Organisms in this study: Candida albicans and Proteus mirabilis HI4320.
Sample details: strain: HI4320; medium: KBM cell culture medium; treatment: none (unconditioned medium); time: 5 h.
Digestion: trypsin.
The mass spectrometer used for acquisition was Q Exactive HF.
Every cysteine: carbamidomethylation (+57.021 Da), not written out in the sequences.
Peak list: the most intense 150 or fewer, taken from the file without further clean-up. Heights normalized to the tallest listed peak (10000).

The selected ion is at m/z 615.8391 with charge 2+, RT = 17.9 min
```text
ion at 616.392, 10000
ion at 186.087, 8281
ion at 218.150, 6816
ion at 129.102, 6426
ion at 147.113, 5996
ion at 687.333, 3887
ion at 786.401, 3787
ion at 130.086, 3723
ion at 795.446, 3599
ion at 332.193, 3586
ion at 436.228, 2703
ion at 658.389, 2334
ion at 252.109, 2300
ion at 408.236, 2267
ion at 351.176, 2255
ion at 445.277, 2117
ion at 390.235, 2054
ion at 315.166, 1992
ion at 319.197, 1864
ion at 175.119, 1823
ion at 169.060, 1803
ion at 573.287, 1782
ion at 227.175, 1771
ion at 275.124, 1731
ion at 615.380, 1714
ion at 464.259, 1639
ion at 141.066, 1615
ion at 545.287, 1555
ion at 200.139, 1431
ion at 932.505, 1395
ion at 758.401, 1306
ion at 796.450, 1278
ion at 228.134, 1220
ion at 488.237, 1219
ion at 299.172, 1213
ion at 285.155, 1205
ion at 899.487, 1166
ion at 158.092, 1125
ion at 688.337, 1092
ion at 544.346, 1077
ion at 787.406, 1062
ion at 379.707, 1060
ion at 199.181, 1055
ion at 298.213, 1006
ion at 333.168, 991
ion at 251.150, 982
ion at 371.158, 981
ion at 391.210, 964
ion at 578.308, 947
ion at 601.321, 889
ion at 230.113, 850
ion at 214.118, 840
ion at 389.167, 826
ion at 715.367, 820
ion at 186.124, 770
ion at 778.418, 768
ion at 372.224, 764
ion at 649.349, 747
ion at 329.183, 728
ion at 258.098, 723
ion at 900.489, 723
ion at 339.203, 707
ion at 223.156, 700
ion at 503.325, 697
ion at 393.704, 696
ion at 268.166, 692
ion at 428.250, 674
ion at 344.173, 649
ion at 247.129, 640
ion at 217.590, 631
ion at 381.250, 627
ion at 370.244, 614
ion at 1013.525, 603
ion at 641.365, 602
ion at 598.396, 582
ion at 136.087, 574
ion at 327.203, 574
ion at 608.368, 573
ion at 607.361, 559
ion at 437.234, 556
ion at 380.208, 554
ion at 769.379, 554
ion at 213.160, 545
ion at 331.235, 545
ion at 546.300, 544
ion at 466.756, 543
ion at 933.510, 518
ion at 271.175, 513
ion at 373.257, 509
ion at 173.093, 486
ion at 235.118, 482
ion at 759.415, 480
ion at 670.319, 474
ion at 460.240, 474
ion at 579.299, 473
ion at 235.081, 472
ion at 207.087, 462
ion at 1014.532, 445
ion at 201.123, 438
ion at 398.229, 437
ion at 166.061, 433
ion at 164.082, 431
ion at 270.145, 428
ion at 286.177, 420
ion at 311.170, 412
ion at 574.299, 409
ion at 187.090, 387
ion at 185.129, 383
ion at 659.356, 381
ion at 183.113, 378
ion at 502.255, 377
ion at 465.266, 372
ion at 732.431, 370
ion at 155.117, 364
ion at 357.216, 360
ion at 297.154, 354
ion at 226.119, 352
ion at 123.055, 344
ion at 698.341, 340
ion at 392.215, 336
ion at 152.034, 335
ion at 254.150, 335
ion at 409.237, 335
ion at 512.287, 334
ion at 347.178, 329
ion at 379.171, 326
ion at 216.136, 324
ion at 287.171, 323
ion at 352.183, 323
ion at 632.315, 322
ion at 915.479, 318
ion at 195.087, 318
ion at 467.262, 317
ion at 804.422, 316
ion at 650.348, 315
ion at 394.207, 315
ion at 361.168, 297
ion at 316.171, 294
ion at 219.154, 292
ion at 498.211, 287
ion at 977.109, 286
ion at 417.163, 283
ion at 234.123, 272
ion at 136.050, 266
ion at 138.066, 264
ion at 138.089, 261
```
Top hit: ANIHHNVLNAK (prob. 99%)
Calculated monoisotopic mass: 1229.6629 Da
Mass error: +0.6 ppm
Explained intensity: 63%
Bonds covered: 9 of 10
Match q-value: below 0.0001
Neutral mass: 1229.664 Da
Residues whose order the peaks leave open: A1-N2
Interpreted peaks: 129.102 y1-H2O, 130.086 y1-NH3, 147.113 y1, 158.092 a2, 169.060 b2-NH3, 186.087 b2, 186.124 int. NV-CO, 187.090 b2 iso1, 200.139 y2-H2O, 201.123 y2-NH3, 213.160 int. VL, 214.118 int. NV, 218.150 y2, 219.154 y2 iso1, 223.156 int. IH-CO, 228.134 int. NI, 247.129 int. HH-CO, 251.150 int. IH, 252.109 int. HN, 271.175 a3, 275.124 int. HH, 299.172 b3, 315.166 y3-NH3, 316.171 y3-NH3 iso1, 327.203 int. NVL, 332.193 y3, 344.173 b6^2+, 351.176 int. HNV, 352.183 int. HNV iso1, 389.167 int. HHN, 393.704 b7^2+, 394.207 b7^2+ iso1, 398.229 y7^2+, 408.236 a4, 409.237 a4 iso1, 428.250 y4-NH3, 436.228 b4, 437.234 b4 iso1, 445.277 y4, 464.259 int. HNVL, 465.266 int. HNVL iso1, 466.756 y8^2+, 467.262 y8^2+ iso1, 488.237 int. HHNV, 502.255 int. NIHH, 544.346 y5, 573.287 b5, 641.365 y6-NH3, 658.389 y6, 687.333 b6, 688.337 b6 iso1, 758.401 a7, 769.379 b7-NH3, 778.418 y7-NH3, 786.401 b7, 787.406 b7 iso1, 795.446 y7, 796.450 y7 iso1, 899.487 b8, 900.489 b8 iso1, 915.479 y8-NH3, 932.505 y8, 933.510 y8 iso1, 1013.525 b9, 1014.532 b9 iso1